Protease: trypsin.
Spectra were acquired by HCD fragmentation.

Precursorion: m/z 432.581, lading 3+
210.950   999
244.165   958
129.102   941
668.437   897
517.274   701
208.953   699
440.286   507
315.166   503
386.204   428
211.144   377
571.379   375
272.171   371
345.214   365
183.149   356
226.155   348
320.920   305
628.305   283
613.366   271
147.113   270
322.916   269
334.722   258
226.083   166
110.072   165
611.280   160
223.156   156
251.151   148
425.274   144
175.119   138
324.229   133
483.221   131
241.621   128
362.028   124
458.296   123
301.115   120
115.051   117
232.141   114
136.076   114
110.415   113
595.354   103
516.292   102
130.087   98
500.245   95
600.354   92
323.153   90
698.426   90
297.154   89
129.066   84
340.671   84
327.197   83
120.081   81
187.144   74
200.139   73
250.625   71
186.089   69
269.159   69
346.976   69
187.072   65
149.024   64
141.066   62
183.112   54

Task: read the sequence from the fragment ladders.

The neutral mass is 1294.721 Da for the 3+ precursor at m/z 432.581.

y ladder, starting at 19.018 for water plus a proton, read from the C-terminus:
y1 147.113: +128.095 = K
y2 244.165: +97.052 = P
y3 345.214: +101.049 = T
y4 458.296: +113.082 = L/I
y5 571.379: +113.083 = L/I
y6 668.437: +97.058 = P
From the final y ion to the full peptide (MH+): 627.29 = residues left unassigned

b-ion series, N-terminus onward, starting at 1.007 (a proton):
b2 200.139: +199.132 = possibly A + K (order not shown)
b3 315.166: +115.027 = a gap consistent with D
b4 386.204: +71.038 = A
b5 500.245: +114.041 = N
b6 628.305: +128.060 = Q

These steps get as far as <gap 199.132><gap 115.027>ANQPLLTPK, leaving the gaps open. L = Leu or Ile.

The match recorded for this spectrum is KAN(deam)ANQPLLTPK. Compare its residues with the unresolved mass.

The gap of 199.132 is KA, calculated 199.132.
The gap of 115.027 is N(deam), calculated 115.027.
Whole peptide: calculated 1294.725 Da, measured 1294.721.

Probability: 98%
Peak annotations: 147.113 -> y1 +K | 244.165 -> y2 +P | 345.214 -> y3 +T | 458.296 -> y4 +L | 571.379 -> y5 +L | 668.437 -> y6 +P | 334.722 -> y6^2 | 200.139 -> b2 +KA | 315.166 -> b3 +N(deam) | 386.204 -> b4 +A | 500.245 -> b5 +N | 250.625 -> b5^2 | 628.305 -> b6 +Q | 129.102 -> y1-H2O | 130.087 -> y1-NH3 | 226.155 -> y2-H2O | 327.197 -> y3-H2O | 440.286 -> y4-H2O | 183.112 -> b2-NH3 | 297.154 -> b3-H2O | 483.221 -> b5-NH3 | 241.621 -> b5-H2O^2 | 611.280 -> b6-NH3 | 183.149 -> int. PL-CO | 187.072 -> int. AN(deam) | 211.144 -> int. PL | 301.115 -> int. N(deam)AN | 324.229 -> int. PLL | 425.274 -> int. PLLT